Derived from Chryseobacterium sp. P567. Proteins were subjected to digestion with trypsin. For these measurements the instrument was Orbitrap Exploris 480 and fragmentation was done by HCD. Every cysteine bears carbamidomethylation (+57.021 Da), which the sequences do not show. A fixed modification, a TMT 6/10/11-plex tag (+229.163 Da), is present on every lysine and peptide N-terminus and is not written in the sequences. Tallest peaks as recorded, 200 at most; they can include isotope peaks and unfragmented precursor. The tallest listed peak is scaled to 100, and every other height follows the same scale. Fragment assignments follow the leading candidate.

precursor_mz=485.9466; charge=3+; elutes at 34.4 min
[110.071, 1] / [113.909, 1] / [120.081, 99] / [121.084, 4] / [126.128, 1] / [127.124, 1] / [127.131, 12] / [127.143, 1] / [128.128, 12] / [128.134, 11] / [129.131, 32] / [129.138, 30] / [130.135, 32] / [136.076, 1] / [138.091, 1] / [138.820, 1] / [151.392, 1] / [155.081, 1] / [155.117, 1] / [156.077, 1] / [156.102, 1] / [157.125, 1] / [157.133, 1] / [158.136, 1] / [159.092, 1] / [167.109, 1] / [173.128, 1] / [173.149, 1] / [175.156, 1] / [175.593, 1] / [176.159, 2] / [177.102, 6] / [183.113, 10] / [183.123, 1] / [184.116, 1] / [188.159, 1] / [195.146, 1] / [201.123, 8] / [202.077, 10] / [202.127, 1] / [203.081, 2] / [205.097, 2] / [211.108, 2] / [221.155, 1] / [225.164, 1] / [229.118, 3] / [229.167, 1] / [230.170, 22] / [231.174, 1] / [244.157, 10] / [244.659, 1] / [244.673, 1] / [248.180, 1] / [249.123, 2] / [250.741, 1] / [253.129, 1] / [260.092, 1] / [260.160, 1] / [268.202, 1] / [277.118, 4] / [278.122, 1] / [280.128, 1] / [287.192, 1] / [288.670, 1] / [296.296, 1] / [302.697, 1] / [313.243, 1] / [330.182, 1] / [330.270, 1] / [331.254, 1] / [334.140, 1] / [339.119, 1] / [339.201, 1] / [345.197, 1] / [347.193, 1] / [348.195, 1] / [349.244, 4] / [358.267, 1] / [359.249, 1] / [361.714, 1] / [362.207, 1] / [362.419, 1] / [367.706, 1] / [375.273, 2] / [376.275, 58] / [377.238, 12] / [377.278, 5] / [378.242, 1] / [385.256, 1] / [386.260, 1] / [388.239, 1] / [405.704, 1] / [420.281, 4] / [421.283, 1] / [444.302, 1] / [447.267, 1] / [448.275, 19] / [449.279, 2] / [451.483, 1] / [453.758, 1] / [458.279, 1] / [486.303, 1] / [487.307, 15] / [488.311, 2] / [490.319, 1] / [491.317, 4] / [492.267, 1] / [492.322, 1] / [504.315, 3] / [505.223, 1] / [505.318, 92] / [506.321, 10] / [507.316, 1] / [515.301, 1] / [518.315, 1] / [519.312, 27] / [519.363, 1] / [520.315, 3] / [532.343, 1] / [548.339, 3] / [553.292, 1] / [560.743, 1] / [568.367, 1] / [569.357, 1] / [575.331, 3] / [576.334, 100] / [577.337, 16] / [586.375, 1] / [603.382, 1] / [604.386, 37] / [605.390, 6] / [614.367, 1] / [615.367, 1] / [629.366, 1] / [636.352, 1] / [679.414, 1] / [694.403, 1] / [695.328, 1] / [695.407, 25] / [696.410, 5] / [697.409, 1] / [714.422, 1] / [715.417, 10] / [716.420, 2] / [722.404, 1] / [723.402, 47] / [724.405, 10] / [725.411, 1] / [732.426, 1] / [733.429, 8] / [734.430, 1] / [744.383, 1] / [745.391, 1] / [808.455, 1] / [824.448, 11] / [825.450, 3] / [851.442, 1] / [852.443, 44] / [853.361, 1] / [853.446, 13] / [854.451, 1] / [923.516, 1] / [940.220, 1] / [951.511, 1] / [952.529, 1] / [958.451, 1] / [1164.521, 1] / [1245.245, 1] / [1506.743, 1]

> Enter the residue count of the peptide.
The peptide is 9 residues long.

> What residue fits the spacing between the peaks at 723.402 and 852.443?
The separation is 129.041, consistent with glutamate (E) at residue mass 129.043.

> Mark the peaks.
y1 +K = 376.28; y2 +E = 505.32; y3 +V = 604.39; y3++ = 302.70; y4 +E = 733.43; b1 +F = 377.24; b2 +A = 448.28; b3 +A = 519.31; b4 +G = 576.33; b5 +F = 723.40; b6 +E = 852.44; b7 +V = 951.51; y1-H2O = 358.27; y1-NH3 = 359.25; y2-H2O = 487.31; y2-H2O++ = 244.16; y3-H2O = 586.38; y4-H2O = 715.42; a1 = 349.24; a2 = 420.28; a3 = 491.32; a4 = 548.34; a5 = 695.41; a6 = 824.45; a7 = 923.52; internal-GF-CO = 177.10; internal-EV-CO = 201.12; internal-GF = 205.10; internal-EV-H2O = 211.11; internal-EV = 229.12; internal-FE-CO = 249.12; internal-FE = 277.12; internal-GFE = 334.14; imm. F = 120.08; intact tag = 230.17; tag reporter = 126.13; tag reporter = 127.12; tag reporter = 127.13; tag reporter = 128.13; tag reporter = 128.13; tag reporter = 129.13; tag reporter = 129.14; tag reporter = 130.14; imm. F isotope = 121.08; internal-EV-CO isotope = 202.13; intact tag isotope = 231.17; y2-H2O++ isotope = 244.66; internal-FE isotope = 278.12; y1 isotope = 377.28; b1 isotope = 378.24; a2 isotope = 421.28; b2 isotope = 449.28; y2-H2O isotope = 488.31; a3 isotope = 492.32; y2 isotope = 506.32; b3 isotope = 520.32; b4 isotope = 577.34; y3 isotope = 605.39; a5 isotope = 696.41; a5 2nd isotope = 697.41; y4-H2O isotope = 716.42; b5 isotope = 724.41; b5 2nd isotope = 725.41; y4 isotope = 734.43; a6 isotope = 825.45; b6 isotope = 853.45; b6 2nd isotope = 854.45

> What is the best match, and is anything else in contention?
- FAAGFEVEK 0.99